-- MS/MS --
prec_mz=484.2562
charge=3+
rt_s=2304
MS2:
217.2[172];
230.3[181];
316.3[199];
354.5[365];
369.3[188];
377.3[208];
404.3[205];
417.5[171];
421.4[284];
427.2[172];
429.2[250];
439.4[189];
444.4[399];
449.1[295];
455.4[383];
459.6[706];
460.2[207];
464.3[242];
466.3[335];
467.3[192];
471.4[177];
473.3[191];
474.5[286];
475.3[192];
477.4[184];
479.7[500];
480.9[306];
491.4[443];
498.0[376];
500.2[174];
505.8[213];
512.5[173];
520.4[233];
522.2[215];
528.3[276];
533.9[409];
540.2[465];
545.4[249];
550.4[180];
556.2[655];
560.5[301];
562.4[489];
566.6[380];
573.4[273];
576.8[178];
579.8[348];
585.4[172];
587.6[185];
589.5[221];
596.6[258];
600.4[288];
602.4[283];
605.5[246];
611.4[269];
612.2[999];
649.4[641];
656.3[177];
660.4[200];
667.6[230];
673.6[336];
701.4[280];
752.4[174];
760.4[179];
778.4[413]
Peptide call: TKPFAQESASSLGK - 0.99
Calculated mass: 1449.7464 Da | Precursor mass error: +0.3 ppm | Intensity explained: 20% | Cleavages seen: 7 of 13 | From protein: Ankyrin-3 isoform X1 (ANK3, A0ABM5G0R0) | Position in protein: 4240-4253 | Taxon: Pogona vitticeps | Precursor neutral mass: 1449.747 Da
Peak annotations:
y4+: 404.3
y5+: 491.4
y6+: 562.4
y7+: 649.4
y8+: 778.4
y12++: 611.4
b2+: 230.3
b5+: 545.4
b6+: 673.6
y5-H2O+: 473.3
b5-NH3+: 528.3

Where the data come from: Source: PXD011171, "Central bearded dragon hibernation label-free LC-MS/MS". Material from Pogona vitticeps was analysed. Cleavage enzyme: trypsin. Acquisition instrument: Orbitrap Fusion Lumos. Expect fragment mass errors of up to 0.5 m/z.